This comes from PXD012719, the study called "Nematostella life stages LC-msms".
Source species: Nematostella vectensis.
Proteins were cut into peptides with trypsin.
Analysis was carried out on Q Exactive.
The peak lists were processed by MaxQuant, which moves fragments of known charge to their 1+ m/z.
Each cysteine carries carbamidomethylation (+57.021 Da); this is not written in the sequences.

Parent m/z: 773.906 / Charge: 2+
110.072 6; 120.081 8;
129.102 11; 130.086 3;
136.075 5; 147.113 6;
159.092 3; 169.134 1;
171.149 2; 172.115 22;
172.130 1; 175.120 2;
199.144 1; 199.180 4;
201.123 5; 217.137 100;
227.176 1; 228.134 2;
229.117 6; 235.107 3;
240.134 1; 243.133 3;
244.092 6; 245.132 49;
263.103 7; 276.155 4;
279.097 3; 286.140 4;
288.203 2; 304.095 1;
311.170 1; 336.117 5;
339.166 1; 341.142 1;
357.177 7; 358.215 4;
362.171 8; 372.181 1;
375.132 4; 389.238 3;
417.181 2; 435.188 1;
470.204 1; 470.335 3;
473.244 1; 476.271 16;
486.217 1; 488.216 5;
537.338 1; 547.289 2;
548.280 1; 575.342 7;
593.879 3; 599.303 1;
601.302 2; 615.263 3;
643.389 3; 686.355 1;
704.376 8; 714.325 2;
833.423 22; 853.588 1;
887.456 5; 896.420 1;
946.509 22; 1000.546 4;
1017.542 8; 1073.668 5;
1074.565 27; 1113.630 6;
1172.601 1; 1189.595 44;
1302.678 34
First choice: MIIDGALEEVSLEK
Confidence: 99%
Modified residues: none; Molecular formula: C67H115N15O24S; Theoretical neutral mass: 1545.7960 Da; Explained intensity: 74%; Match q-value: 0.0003; Protein match: VWFA domain-containing protein (NEMVEDRAFT_v1g98739, A7RZA7); Measured neutral mass: 1545.797 Da; Residues whose order the peaks leave open: M1-I2
Peak labels: 217.137 a2, 245.132 b2, 1189.595 y11, 1302.678 y12, 1074.565 y10, 833.423 y7, 946.509 y8, 476.271 y4, 129.102 y1-H2O, 704.376 y6, 1017.542 y9, 357.177 int IDGA, 575.342 y5, 244.092 int DGA, 147.113 y1, 229.117 int ID, 201.123 int SL, 286.140 int IDG, 276.155 y2, 199.180 int II-CO, 358.215 b3, 389.238 y3, 130.086 y1-NH3, 243.133 int LE, 601.302 b6, 473.244 b4, 227.176 int II